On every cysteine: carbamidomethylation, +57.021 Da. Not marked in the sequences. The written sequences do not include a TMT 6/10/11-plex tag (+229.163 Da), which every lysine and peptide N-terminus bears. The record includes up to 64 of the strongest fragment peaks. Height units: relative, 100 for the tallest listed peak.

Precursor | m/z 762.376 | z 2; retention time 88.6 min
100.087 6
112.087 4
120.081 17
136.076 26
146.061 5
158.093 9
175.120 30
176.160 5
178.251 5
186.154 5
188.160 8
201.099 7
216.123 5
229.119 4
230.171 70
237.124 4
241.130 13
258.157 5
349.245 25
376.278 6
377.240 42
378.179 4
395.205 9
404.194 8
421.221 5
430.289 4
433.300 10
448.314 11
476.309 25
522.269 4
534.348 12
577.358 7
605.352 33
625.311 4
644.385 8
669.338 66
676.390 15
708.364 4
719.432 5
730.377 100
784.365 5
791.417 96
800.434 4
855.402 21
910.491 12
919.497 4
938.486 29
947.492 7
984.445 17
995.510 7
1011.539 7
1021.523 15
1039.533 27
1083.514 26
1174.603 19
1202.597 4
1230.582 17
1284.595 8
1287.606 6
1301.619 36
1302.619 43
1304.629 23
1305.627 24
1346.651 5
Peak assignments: 175.120 (y1 +R), 377.240 (b1 +F), 476.309 (b2 +V), 605.352 (b3 +E), 676.390 (b4 +A), 791.417 (b5 +D), 938.486 (b6 +F), 1039.533 (b7 +T), 1202.597 (b8 +Y), 158.093 (y1-NH3), 258.157 (y2-CH4SO), 421.221 (y3-CH4SO), 522.269 (y4-CH4SO), 669.338 (y5-CH4SO), 784.365 (y6-CH4SO), 855.402 (y7-CH4SO), 984.445 (y8-CH4SO), 1083.514 (y9-CH4SO), 1021.523 (b7-H2O), 349.245 (a1), 448.314 (a2), 577.358 (a3), 910.491 (a6), 1011.539 (a7), 1174.603 (a8), 730.377 (p-CH4SO^2), 112.087 (immonium R-NH3), 120.081 (immonium F), 136.076 (immonium Y), 230.171 (intact tag)
Best hit: FVEADFTYM[Oxidation]R (99%)
PTMs: oxidation on M9 | Calculated mass: 1522.7329 Da | Bond coverage: 9 of 9 | Species: Desulfitobacterium hafniense | Precursor neutral mass: 1522.737 Da | Order taken from the database: none

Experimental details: Sample origin: Desulfitobacterium hafniense DCB-2. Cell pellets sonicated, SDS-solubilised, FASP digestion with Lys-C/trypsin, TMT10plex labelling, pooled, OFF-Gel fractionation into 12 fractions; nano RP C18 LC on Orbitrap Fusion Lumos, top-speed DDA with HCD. Recorded for this sample: strain: DCB-2; material: cells; extract: OFF-Gel peptide fraction; fraction: 01. The digest was prepared with trypsin. MS instrument: Orbitrap Fusion Lumos | fragmentation: HCD.